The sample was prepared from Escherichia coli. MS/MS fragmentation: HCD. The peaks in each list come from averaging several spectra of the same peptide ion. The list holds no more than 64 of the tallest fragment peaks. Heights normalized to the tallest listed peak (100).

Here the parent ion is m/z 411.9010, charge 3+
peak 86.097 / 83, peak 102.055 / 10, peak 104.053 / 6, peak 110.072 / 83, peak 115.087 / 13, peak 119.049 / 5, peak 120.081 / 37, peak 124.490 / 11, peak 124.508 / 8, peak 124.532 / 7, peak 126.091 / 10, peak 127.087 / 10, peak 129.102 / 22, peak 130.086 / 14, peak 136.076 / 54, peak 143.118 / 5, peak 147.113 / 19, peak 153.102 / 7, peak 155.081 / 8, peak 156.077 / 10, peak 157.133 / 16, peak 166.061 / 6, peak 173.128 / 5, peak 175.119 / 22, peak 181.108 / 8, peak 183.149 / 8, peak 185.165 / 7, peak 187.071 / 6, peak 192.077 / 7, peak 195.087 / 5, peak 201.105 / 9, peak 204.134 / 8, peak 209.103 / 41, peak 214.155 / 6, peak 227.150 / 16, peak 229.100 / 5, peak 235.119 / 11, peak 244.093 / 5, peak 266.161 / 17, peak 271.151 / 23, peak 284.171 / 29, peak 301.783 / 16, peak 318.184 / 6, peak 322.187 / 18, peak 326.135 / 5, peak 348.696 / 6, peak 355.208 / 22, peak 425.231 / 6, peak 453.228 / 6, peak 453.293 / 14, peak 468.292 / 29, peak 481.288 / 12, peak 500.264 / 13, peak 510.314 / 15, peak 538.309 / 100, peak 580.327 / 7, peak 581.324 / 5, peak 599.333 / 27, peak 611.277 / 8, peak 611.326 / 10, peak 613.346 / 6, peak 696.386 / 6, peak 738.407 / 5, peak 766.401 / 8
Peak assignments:
mz,ion
86.097,L/I immonium
104.053,M immonium
110.072,H immonium
127.087,int. GP-CO
129.102,y1-H2O
130.086,y1-NH3
147.113,y1
155.081,int. GP
181.108,int. AH-CO
201.105,int. PM-CO
209.103,int. AH
229.100,int. PM
266.161,y2-H2O
271.151,b3
284.171,y2
318.184,b7^2
322.187,int. LAH
348.696,y6^2
355.208,y3
425.231,y8-NH3^2
453.228,int. MLAH
453.293,a5
468.292,y4
481.288,b5
510.314,a6
538.309,b6
580.327,y11-NH3^2
599.333,y5
696.386,y6
738.407,a8
766.401,b8
Ranking:
1. GGRPLGPMLAHK - 99%
Modified residues: none | Formula: C54H92N18O13S | Calculated mass: 1232.6812 Da | Protein match: Purine nucleoside phosphoramidase (hinT, P0ACE7) | Residues: 106-117 | Species: Escherichia coli